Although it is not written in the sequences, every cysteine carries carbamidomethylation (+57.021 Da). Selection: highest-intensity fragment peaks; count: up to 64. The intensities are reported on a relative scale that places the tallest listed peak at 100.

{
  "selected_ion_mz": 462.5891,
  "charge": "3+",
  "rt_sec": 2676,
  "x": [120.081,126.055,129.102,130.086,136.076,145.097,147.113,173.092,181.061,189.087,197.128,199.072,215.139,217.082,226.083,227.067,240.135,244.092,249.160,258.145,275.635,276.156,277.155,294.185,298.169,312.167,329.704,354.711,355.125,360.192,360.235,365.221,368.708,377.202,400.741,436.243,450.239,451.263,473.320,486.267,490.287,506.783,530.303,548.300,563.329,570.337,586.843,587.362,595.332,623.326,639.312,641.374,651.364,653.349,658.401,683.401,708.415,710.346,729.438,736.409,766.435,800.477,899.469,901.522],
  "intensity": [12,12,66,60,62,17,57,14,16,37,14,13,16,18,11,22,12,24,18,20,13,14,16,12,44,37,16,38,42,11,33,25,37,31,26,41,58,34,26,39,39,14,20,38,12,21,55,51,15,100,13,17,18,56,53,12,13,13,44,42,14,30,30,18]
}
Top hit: QDQLTAAANLGRK, probability 99%
Error: +2.3 ppm | Explained intensity: 39% | Protein match: Talin-1 isoform X1 (LOC113499982, A0A7E5W6Y1) | Protein positions: 2800-2812 | Observed mass: 1384.745 Da
Assignments: 129.102 y1-18, 130.086 y1-17, 147.113 y1, 226.083 b2-18, 227.067 b2-17, 244.092 b2, 294.185 y5(2+), 329.704 y6(2+), 355.125 b3-17, 360.235 y3, 365.221 y7(2+), 400.741 y8(2+), 451.263 y9(2+), 473.320 y4, 563.329 y11-17(2+), 570.337 y5-17, 587.362 y5, 639.312 b6-18, 641.374 y6-17, 658.401 y6, 710.346 b7-18, 729.438 y7, 800.477 y8, 901.522 y9

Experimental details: The sample material stems from Trichoplusia ni. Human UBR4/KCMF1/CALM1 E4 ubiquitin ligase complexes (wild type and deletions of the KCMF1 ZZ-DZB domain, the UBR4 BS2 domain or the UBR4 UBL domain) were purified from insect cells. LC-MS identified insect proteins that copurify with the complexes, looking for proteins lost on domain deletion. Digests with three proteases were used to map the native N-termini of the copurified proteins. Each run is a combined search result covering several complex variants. Experimental condition: strain: High Five cells; material: purified recombinant human UBR4/KCMF1/CALM1 complex with copurified insect proteins; extract: HisTrap affinity and size-exclusion purification. Proteolytic enzyme: trypsin. Setup: Orbitrap Exploris 480, HCD.